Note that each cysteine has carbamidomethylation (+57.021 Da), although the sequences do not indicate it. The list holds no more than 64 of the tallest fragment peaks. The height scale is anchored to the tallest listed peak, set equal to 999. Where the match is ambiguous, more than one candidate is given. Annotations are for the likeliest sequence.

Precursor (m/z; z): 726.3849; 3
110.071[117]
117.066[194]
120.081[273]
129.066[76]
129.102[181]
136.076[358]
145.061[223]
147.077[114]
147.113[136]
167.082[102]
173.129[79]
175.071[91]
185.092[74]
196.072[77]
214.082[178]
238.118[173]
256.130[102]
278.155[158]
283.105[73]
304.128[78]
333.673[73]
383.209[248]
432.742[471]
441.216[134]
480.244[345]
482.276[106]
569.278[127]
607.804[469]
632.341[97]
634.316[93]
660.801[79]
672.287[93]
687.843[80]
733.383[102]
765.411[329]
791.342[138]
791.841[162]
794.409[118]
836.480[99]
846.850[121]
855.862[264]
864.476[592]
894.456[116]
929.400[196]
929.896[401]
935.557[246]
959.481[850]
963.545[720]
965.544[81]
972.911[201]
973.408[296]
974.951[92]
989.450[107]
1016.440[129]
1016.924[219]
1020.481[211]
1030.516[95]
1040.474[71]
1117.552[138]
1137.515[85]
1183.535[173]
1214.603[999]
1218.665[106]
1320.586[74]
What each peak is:
m/z 634.316: y5
m/z 733.383: y6 +V
m/z 959.481: y8 +PE
m/z 480.244: y8 2+
m/z 1030.516: y9 +A
m/z 1117.552: y10 +S
m/z 1214.603: y11 +P
m/z 607.804: y11 2+
m/z 333.673: b6 2+
m/z 765.411: b7 +V
m/z 383.209: b7 2+
m/z 864.476: b8 +V
m/z 432.742: b8 2+
m/z 963.545: b9 +V
m/z 482.276: b9 2+
m/z 1218.665: b12 +PSA
m/z 836.480: a8
m/z 167.082: int PS-H2O
m/z 185.092: int PS
m/z 238.118: int PSA-H2O
m/z 256.130: int PSA
Match: SRPPMPVVVPSAPEVQETTR
ID confidence: very strong
Modified residues: none | Elemental formula: C94H157N27O30S | Mass error: +0.8 ppm | Explained intensity: 49% | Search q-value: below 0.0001 | Residues the ladder does not order: S1-P6, P13-E14, Q16-R20

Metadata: Sample source (organism): Mus musculus. Sample details: material: primary myoblasts; genotype: floxed control (Tnf flox); time: 2 days differentiation; extract: nuclear protein fraction. The proteins had been digested by trypsin. The instrument was Orbitrap Exploris 480, and the fragmentation method was HCD.